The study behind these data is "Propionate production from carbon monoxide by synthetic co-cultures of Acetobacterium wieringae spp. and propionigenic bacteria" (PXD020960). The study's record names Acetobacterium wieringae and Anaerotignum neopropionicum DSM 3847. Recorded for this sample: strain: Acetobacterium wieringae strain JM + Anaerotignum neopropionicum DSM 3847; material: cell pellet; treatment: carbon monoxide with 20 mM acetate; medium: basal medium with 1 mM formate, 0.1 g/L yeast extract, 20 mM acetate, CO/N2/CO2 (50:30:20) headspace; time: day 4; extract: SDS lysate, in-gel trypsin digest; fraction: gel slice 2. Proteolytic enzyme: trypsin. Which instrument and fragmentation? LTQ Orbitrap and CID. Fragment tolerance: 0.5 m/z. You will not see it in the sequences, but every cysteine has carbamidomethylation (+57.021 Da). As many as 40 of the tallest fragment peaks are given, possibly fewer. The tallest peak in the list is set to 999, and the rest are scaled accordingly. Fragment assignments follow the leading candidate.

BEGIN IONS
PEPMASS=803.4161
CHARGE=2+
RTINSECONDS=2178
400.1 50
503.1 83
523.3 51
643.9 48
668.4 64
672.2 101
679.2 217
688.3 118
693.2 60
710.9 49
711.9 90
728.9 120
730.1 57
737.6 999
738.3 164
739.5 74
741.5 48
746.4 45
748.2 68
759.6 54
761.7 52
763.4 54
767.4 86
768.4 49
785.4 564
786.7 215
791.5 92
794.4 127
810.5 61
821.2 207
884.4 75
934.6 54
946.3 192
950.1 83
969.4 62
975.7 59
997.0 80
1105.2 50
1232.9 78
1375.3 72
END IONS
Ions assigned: y8 (821.2), y9 (934.6), b4 (400.1), b8 (672.2), b9 (785.4), b9-H2O (767.4), prec-H2O(2+) (794.4), b9-H2O 13C (768.4)
Candidate: ENGVTGGGLPTYGTAVL
Certainty: moderate, 80%
Close rivals: none in contention
Observed mass: 1604.818 Da